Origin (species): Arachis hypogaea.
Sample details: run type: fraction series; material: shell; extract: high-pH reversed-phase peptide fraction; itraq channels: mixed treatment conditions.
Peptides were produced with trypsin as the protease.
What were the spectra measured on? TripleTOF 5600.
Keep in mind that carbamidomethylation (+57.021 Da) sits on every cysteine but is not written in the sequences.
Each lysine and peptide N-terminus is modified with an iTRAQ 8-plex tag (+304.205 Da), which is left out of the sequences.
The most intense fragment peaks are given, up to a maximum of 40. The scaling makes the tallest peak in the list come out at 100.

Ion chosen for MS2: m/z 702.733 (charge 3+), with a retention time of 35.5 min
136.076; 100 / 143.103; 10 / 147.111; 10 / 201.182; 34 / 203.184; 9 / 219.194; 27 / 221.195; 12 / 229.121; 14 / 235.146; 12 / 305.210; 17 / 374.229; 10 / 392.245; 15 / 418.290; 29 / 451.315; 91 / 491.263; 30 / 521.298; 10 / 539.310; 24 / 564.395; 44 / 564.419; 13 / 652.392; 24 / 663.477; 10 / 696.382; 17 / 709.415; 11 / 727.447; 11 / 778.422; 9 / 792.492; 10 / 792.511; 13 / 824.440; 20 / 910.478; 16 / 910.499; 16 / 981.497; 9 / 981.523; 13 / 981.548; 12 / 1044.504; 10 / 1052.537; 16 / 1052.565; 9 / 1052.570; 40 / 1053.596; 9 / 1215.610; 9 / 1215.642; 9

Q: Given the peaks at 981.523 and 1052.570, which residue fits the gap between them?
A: Gap of 71.047 observed, consistent with residue mass 71.037 for alanine (A).

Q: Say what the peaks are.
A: y1 +K 451.32, y2 +L 564.40, y3 +V 663.48, y4 +E 792.51, b1 +S 392.25, b2 +F 539.31, b3 +L 652.39, b4 +G 709.42, b6 +SN 910.50, b7 +A 981.52, b8 +A 1052.57, b9 +Y 1215.64, b2-H2O 521.30, precursor^2 1053.60, Y immonium 136.08, cleaved tag 305.21

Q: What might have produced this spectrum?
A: {"SFLGSNAAYVEVLK": "very high, 99%"}

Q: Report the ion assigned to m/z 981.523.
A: Assignment for m/z 981.523: b7, i.e. the first 7 residues (SFLGSNA), charge 1+.